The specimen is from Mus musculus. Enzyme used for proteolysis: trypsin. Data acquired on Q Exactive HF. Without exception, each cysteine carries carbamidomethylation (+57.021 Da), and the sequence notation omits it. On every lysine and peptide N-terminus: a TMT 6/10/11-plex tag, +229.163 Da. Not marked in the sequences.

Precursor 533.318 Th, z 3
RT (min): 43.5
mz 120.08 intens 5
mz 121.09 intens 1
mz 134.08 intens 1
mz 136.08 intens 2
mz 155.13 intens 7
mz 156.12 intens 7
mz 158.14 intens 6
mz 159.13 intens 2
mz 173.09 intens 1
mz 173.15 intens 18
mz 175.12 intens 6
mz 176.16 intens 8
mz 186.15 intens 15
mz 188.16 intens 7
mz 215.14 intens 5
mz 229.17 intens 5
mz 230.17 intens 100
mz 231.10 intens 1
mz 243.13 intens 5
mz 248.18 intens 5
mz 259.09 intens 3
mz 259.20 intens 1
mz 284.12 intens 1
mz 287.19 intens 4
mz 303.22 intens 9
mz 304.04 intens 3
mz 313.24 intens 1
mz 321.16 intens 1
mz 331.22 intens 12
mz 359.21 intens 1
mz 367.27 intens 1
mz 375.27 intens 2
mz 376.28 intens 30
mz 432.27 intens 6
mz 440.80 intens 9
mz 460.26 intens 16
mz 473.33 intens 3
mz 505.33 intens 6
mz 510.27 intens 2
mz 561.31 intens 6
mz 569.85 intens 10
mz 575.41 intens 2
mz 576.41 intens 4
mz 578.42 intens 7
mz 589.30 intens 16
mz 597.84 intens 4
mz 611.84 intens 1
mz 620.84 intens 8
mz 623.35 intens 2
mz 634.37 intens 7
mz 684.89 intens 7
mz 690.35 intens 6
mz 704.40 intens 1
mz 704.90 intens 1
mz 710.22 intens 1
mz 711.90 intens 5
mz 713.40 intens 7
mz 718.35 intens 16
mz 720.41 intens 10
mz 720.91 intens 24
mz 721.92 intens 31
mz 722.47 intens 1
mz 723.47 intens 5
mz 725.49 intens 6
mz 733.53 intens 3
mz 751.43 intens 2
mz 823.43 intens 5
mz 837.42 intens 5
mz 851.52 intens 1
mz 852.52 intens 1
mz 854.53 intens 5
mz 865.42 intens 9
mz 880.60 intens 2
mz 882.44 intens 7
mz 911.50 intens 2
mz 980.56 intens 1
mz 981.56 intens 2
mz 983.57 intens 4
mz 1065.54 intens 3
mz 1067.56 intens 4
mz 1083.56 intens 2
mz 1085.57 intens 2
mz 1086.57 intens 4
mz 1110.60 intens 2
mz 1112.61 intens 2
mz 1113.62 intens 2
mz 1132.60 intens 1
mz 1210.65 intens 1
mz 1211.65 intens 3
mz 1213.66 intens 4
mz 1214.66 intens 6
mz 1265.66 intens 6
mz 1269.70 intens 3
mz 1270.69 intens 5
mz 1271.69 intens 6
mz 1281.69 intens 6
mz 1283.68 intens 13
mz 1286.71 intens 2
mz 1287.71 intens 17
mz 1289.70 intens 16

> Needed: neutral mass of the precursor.
1596.932 Da, the result of (m/z minus 1.00728) times 3.

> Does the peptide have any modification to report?
No modifications to list.

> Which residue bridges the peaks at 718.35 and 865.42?
The gap amounts to 147.07; the matching residue is phenylalanine (F) at residue mass 147.07.

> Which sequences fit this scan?
TEEEFKK
Match probability: 99%
Other possibilities: none found

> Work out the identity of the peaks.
[(230.17, "whole tag"), (376.28, "y1"), (718.35, "b4"), (589.30, "b3"), (460.26, "b2"), (331.22, "b1"), (569.85, "y5^2"), (440.80, "y3^2"), (865.42, "b5"), (303.22, "a1"), (634.37, "y6^2"), (432.27, "a2"), (690.35, "a4"), (505.33, "y4^2"), (561.31, "a3"), (120.08, "F immonium"), (837.42, "a5"), (733.53, "y2"), (880.60, "y3"), (611.84, "b6^2"), (367.27, "y2^2")]

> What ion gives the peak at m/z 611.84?
That's b6^2 at m/z 611.84, in other words the first 6 residues (TEEEFK), charge 2+.

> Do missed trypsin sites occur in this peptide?
Missed cleavages: 1; C-terminal to K6.